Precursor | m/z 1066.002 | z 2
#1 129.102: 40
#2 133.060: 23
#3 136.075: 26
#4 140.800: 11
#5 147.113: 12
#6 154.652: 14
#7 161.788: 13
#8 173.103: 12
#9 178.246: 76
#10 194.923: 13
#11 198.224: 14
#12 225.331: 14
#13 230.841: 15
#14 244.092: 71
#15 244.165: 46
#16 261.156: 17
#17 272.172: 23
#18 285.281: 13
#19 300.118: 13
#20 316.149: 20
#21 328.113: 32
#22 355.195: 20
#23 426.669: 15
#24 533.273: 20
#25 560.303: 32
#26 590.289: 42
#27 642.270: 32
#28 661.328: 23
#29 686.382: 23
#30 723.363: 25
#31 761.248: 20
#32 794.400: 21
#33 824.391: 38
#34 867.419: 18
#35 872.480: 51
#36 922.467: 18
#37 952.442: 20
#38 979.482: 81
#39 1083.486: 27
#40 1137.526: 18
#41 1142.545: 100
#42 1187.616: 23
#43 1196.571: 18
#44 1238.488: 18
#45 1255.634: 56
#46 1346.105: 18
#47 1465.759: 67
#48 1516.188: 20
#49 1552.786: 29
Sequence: DQYGDSPLLYGQAYTSQPK
Conf.: 0.99
Matched intensity: 47%; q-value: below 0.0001; Stretches of unproven order: D1-Q2, Y3-D5, P7-L8, T15-Q17
Annotated peaks:
y1 +K 147.113
y2 +P 244.165
y5 +TSQ 560.303
y6 +Y 723.363
y7 +A 794.400
y8 +Q 922.467
y9 +G 979.482
y10 +Y 1142.545
y11 +L 1255.634
y13 +PL 1465.759
y14 +S 1552.786
b2 +DQ 244.092
y1-H2O 129.102
y3-NH3 355.195
internal-DSP 300.118
imm(Y) 136.075

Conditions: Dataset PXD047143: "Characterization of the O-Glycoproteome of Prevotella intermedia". Biological source: Prevotella intermedia ATCC 25611 = DSM 20706. Sample conditions: strain: ATCC 25611. The digestion used trypsin. Acquisition instrument: Orbitrap Fusion Lumos.